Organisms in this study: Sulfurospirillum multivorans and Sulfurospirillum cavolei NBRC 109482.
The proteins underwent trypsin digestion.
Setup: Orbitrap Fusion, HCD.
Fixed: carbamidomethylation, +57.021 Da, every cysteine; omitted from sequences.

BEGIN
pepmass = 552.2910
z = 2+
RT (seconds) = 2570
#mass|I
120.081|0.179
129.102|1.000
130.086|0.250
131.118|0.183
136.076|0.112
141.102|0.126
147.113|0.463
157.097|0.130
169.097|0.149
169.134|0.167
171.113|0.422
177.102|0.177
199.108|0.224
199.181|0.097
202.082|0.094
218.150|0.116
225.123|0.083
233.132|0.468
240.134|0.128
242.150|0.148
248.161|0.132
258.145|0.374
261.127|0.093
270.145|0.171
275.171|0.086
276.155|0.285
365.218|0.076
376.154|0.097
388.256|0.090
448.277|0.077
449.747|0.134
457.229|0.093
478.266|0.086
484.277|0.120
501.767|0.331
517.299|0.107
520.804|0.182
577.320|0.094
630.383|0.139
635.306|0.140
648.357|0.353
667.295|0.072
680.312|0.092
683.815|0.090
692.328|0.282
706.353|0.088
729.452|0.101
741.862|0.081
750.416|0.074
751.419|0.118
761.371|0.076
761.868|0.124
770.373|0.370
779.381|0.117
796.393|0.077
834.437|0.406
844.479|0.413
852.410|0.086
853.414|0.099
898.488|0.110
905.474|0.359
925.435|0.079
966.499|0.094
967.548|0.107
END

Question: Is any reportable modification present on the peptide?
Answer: No modifications to list.

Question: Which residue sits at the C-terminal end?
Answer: Lysine (K).

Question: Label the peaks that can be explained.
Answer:
129.102 y1-H2O
130.086 y1-NH3
147.113 y1
171.113 a2
199.108 b2
242.150 a3
248.161 y2
270.145 b3
448.277 y4
501.767 y9^2+
577.320 y5
648.357 y6
834.437 y7
905.474 y8

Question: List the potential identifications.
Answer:
* TPAWAESITK (99%)

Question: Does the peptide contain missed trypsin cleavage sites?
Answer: Missed sites: 0.

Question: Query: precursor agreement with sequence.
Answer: Calculated m/z 552.2902 implies an error of +1.4 ppm.

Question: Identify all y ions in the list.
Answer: y1, y2, y4, y5, y6, y7, y8 and y9.